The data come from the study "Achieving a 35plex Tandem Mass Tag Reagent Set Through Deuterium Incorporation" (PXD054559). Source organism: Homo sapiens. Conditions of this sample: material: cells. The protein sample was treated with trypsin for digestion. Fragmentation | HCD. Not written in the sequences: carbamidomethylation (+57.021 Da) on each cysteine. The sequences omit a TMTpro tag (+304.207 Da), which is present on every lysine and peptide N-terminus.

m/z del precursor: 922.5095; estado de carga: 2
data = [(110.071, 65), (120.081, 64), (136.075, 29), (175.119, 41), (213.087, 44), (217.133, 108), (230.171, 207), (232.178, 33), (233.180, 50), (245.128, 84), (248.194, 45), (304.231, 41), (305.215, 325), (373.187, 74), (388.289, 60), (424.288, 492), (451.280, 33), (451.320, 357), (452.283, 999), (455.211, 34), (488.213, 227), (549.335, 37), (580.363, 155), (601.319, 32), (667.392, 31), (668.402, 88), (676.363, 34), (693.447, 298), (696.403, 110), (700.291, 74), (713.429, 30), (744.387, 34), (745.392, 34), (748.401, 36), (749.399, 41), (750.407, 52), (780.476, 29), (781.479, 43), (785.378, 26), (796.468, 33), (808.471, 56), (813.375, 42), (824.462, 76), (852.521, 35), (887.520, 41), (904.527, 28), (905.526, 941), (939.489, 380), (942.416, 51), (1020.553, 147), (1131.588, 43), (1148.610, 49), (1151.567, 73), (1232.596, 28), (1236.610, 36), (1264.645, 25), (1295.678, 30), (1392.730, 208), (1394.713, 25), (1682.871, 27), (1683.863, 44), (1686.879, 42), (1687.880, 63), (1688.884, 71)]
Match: FPFQDPDLEK, probability 99%
Formula: C74[13C]14H132N14[15N]4O24
Precursor error: +1.7 ppm
Cleavages seen: 9 of 9
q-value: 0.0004
Source protein: Exocyst complex component 6 (EXOC6, Q8TAG9)
Location: 463-472
Taxon: Homo sapiens
Neutral mass: 1843.004 Da
Order not shown by the fragments: none
Assigned peaks: 451.320 [y1 +K], 580.363 [y2 +E], 693.447 [y3 +L], 808.471 [y4 +D], 905.526 [y5 +P], 1020.553 [y6 +D], 1148.610 [y7 +Q], 1295.678 [y8 +F], 1392.730 [y9 +P], 452.283 [b1 +F], 549.335 [b2 +P], 696.403 [b3 +F], 824.462 [b4 +Q], 939.489 [b5 +D], 1151.567 [b7 +PD], 1264.645 [b8 +L], 887.520 [y5-18], 1131.588 [y7-17], 424.288 [a1], 668.402 [a3], 796.468 [a4], 213.087 [int. DP], 217.133 [int. PF-28], 245.128 [int. PF], 373.187 [int. PFQ], 455.211 [int. PDLE], 488.213 [int. PFQD], 700.291 [int. PFQDPD], 120.081 [imm(F)], 305.215 [cleaved tag]